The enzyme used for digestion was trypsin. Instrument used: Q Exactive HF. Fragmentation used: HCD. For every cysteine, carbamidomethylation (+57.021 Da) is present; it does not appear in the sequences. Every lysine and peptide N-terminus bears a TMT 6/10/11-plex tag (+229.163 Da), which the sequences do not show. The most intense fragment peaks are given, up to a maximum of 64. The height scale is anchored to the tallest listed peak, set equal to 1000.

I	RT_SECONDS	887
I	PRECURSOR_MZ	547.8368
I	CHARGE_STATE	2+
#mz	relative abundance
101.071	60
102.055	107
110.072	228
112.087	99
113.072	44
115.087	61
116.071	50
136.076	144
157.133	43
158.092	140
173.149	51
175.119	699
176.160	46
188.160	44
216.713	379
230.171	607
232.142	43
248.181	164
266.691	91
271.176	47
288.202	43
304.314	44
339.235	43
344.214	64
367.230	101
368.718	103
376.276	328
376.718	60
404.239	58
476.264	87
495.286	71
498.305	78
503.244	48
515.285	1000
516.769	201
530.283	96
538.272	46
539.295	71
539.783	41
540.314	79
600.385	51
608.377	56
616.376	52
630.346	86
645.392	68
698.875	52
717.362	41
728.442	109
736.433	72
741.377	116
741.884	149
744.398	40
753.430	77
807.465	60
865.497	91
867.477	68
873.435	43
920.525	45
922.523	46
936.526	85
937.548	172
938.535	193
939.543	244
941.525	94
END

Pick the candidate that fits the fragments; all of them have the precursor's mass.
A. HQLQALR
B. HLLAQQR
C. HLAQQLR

The answer is A. Matched b and y ions: 11 for A, 3 for B and 6 for C.

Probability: 98%
Marked peaks:
imm Q	101.07
imm H	110.07
imm R-NH3	112.09
y1-NH3	158.09
y1	175.12
whole tag	230.17
y2-NH3	271.18
y2	288.20
a1	339.24
b1	367.23
b4(2+)	368.72
b5(2+)	404.24
b2	495.29
y5	600.39
b3	608.38
y6	728.44
b4	736.43
b5	807.47